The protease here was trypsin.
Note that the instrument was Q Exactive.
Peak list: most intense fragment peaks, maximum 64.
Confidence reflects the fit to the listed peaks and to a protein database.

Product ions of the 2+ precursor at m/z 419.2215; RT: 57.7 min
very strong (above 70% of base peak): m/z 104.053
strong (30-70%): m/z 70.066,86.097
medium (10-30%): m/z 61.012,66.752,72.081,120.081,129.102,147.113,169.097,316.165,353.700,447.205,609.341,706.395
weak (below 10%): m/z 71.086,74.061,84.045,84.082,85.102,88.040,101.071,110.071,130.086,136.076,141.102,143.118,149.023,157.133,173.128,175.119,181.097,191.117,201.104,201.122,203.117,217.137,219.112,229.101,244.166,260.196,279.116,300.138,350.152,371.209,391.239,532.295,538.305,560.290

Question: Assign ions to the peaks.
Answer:
70.066	imm P
84.082	imm K-NH3
86.097	imm L/I
104.053	imm M
120.081	imm F
129.102	y1-H2O
130.086	y1-NH3
141.102	internal-PA-CO
147.113	y1
169.097	internal-PA
191.117	internal-AF-CO
201.104	a2
219.112	internal-AF
229.101	b2
260.196	y2
279.116	internal-FM
300.138	b3
316.165	internal-PAF
350.152	internal-AFM
353.700	y6(2+)
391.239	y3
447.205	b4
538.305	y4
560.290	internal-PAFML
609.341	y5
706.395	y6

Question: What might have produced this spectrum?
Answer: MPAFMLK
Probability: 99%

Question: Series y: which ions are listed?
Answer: y1, y2, y3, y4, y5 and y6.